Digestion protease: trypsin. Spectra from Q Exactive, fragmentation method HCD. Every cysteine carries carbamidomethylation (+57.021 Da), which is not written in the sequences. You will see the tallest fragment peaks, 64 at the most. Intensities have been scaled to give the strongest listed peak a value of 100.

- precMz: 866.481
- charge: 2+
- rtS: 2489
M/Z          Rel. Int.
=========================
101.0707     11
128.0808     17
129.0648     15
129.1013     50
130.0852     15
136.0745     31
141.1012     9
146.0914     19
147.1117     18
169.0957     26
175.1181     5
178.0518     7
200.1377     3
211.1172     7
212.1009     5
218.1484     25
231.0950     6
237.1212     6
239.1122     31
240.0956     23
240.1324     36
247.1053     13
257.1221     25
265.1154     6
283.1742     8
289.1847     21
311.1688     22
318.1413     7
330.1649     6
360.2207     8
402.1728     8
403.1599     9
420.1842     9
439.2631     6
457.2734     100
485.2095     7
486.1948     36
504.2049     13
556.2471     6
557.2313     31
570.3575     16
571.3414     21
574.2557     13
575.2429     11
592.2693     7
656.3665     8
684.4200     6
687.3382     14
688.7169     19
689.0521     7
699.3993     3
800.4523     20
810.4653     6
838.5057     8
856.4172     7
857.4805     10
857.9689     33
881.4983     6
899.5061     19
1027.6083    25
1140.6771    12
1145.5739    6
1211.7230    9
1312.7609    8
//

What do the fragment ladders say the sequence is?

The neutral mass is 1730.947 Da for the 2+ precursor at m/z 866.481.

In the y series, reading runs from the C-terminus and begins at water plus a proton (19.018):
y1 147.1117: +128.0939 = K
y2 218.1484: +71.0367 = A
y3 289.1847: +71.0363 = A
y4 360.2207: +71.0360 = A
y5 457.2734: +97.0527 = P
y6 570.3575: +113.0841 = L/I
y7 699.3993: +129.0418 = E
y8 800.4523: +101.0530 = T
y9 899.5061: +99.0538 = V
y10 1027.6083: +128.1022 = K
y11 1140.6771: +113.0688 = L/I
y12 1211.7230: +71.0459 = A
y13 1312.7609: +101.0379 = T
Intact peptide (MH+) less the final y ion: 419.19 = an unassigned stretch

From a start of one proton (1.007), the b ions read from the N-terminal end:
b2 257.1221: +256.1148 = possibly Q + Q
b3 420.1842: +163.0621 = Y
b5 592.2693: +172.0851 = a gap that could be A + T

Sequence with mass gaps: [256.1148]YTALKVTELPAAAK. Any L could be I.

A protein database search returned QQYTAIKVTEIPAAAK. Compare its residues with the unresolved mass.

256.1148 = QQ (calculated 256.117)
Its calculated mass is 1730.957 Da, and the precursor gives 1730.947.

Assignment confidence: confident, 99%
Matched peaks: 147.1117: y1, 218.1484: y2, 289.1847: y3, 360.2207: y4, 457.2734: y5, 570.3575: y6, 699.3993: y7, 800.4523: y8, 899.5061: y9, 1027.6083: y10, 1140.6771: y11, 1211.7230: y12, 1312.7609: y13, 257.1221: b2, 420.1842: b3, 592.2693: b5, 129.1013: y1-18, 130.0852: y1-17, 200.1377: y2-18, 881.4983: y9-18, 239.1122: b2-18, 240.0956: b2-17, 402.1728: b3-18, 403.1599: b3-17, 504.2049: b4-17, 574.2557: b5-18, 575.2429: b5-17, 687.3382: b6-18, 1145.5739: b10-17, 101.0707: a1, 857.4805: p-18^2, 857.9689: p-17^2, 141.1012: int PA-28, 169.0957: int PA, 231.0950: int TE, 237.1212: int YT-28, 240.1324: int PAA, 247.1053: int YT-18, 265.1154: int YT, 311.1688: int PAAA, 330.1649: int VTE, 136.0745: immonium Y